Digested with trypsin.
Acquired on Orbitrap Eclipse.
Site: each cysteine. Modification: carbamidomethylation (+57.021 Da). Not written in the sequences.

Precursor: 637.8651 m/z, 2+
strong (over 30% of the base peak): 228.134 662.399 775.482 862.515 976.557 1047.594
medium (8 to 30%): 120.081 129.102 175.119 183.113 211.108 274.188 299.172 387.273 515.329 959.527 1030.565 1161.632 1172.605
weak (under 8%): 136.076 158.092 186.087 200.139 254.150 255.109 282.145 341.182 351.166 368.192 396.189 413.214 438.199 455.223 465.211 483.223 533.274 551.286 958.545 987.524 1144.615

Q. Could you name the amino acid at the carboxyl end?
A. That is arginine (R).

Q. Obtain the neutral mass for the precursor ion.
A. The expression (m/z − 1.00728) × 2 evaluates to 1273.716 Da.

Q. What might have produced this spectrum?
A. {"LNANSIFQLVR": "99%"}

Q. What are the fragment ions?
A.
175.119 y1
274.188 y2
387.273 y3
515.329 y4
662.399 y5
775.482 y6
862.515 y7
976.557 y8
1047.594 y9
1161.632 y10
228.134 b2
299.172 b3
413.214 b4
158.092 y1-NH3
958.545 y8-H2O
959.527 y8-NH3
1030.565 y9-NH3
1144.615 y10-NH3
211.108 b2-NH3
282.145 b3-NH3
396.189 b4-NH3
483.223 b5-NH3
200.139 a2
186.087 internal NA
120.081 Imm-F

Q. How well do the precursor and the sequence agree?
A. We calculate m/z 637.8644, so the error is +1.1 ppm.